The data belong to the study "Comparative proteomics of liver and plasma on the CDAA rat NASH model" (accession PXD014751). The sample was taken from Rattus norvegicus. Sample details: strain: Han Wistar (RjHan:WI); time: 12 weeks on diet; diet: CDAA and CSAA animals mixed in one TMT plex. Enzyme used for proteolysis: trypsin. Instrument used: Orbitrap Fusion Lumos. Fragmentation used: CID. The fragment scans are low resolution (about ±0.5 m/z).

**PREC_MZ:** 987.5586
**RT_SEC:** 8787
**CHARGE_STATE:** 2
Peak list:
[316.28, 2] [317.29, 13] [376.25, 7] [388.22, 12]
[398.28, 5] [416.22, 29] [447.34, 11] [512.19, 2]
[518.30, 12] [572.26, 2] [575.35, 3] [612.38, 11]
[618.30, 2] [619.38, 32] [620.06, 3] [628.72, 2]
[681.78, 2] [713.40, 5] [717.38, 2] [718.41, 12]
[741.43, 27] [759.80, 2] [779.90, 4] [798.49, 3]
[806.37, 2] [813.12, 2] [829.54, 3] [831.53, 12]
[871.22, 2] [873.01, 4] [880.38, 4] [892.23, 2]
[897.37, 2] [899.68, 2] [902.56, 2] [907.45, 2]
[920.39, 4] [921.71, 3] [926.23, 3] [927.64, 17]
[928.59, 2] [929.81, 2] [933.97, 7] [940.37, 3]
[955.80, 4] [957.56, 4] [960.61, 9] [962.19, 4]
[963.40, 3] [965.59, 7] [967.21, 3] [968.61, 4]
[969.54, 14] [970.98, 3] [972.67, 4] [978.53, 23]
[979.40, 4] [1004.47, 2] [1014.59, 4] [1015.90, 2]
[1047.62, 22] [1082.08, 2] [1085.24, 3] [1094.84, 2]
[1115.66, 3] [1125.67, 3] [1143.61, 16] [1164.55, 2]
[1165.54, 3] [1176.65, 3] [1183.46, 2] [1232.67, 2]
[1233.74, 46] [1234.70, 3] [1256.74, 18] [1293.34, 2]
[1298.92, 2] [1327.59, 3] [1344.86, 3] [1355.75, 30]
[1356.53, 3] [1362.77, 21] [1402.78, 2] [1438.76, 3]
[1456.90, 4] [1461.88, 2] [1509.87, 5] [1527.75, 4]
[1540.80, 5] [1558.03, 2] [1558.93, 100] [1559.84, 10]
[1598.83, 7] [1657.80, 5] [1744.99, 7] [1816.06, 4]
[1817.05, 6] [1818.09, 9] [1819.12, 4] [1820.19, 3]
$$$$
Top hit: [TMT6plex]-SVPVEGESELVTAAK[TMT6plex] (99%)
Chemical formula: C81[13C]8H150N18[15N]2O29; Calculated mass: 1973.1087 Da; Error: -3.0 ppm; Matched intensity: 73%; Bond coverage: 14 of 14; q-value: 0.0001; Protein match: General vesicular transport factor p115 (Uso1, P41542); Location: 828-842; Precursor neutral mass: 1973.103 Da
Assignments: 317.29 b1 | 376.25 y1 | 388.22 a2 | 398.28 b2-H2O | 416.22 b2 | 447.34 y2 | 518.30 y3 | 612.38 b4 | 619.38 y4 | 713.40 a5 | 718.41 y5 | 741.43 b5 | 779.90 y13^2 | 798.49 b6 | 829.54 y14^2 | 831.53 y6 | 927.64 b7 | 928.59 b7 isotope | 960.61 y7 | 978.53 parent-H2O^2 | 1014.59 b8 | 1047.62 y8 | 1125.67 b9-H2O | 1143.61 b9 | 1176.65 y9 | 1233.74 y10 | 1234.70 y10 isotope | 1256.74 b10 | 1355.75 b11 | 1362.77 y11 | 1438.76 b12-H2O | 1456.90 b12 | 1461.88 y12 | 1509.87 b13-H2O | 1527.75 b13 | 1540.80 y13-H2O | 1558.93 y13 | 1559.84 y13 isotope | 1598.83 b14